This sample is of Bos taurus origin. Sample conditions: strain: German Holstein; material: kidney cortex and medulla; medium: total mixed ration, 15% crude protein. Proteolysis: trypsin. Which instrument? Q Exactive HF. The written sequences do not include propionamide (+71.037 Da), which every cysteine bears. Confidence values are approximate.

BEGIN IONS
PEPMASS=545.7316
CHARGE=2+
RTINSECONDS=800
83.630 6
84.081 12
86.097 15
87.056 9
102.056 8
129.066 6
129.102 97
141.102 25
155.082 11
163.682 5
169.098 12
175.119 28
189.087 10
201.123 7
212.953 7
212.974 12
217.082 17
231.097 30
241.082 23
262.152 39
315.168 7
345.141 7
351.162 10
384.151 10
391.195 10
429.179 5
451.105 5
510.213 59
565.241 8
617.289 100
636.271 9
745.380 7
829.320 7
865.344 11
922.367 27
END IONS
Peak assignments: 175.119 [y1 +R], 262.152 [y2 +S], 565.241 [y5 +GMD], 636.271 [y6 +A], 865.344 [y9 +GGD], 922.367 [y10 +G], 510.213 [y11^2 +P], 169.098 [b2 +AP], 829.320 [b10], 141.102 [a2], 384.151 [int(PGGGD)]
Likeliest peptide: APGGGDAGMDSR
Assignment confidence: 99%
Mods: none
Molecular formula: C41H67N15O18S
Monoisotopic mass: 1089.4509 Da
Precursor error: -2.1 ppm
Matched intensity: 36%
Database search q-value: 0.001
From protein: PGM2 protein (PGM2, A6QQ11)
Organism: Bos taurus
Observed mass: 1089.449 Da